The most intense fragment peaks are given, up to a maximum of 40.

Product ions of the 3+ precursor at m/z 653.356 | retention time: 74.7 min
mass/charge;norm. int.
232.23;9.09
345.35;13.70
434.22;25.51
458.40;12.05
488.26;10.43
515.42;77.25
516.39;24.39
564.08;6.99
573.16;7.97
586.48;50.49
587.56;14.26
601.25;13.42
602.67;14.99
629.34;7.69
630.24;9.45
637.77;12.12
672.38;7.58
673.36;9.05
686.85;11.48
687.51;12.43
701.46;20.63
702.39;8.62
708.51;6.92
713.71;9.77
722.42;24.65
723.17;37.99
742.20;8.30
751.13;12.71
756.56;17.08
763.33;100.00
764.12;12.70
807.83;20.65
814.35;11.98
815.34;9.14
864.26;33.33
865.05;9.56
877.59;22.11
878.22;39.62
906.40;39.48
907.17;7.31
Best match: FGGGDPAVLKEMVAAGLLGR
Match probability: 99%
Formula: C87H144N24O25S; Intensity explained: 72%; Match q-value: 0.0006; Precursor neutral mass: 1957.046 Da
Peak assignments: 232.23 -> y2; 345.35 -> y3; 434.22 -> b5; 458.40 -> y4; 515.42 -> y5; 516.39 -> y5 iso1; 564.08 -> y11-H2O 2+; 573.16 -> y11 2+; 586.48 -> y6; 587.56 -> y6 iso1; 629.34 -> y12 2+; 686.85 -> b14 2+; 701.46 -> b8; 702.39 -> b8 iso1; 722.42 -> b15 2+; 742.20 -> b16-H2O 2+; 751.13 -> b16 2+; 756.56 -> y8; 763.33 -> y15 2+; 807.83 -> b17 2+; 814.35 -> b9; 864.26 -> b18 2+; 877.59 -> y18 2+; 906.40 -> y19 2+

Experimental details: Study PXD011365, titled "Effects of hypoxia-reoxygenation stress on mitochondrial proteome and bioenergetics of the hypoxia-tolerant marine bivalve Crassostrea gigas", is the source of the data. Species: Magallana gigas. The sample: material: gill mitochondria. The proteins underwent trypsin digestion. The technique used to fragment the peptides was CID. Fragment masses are of low resolution, good to about 0.5 m/z.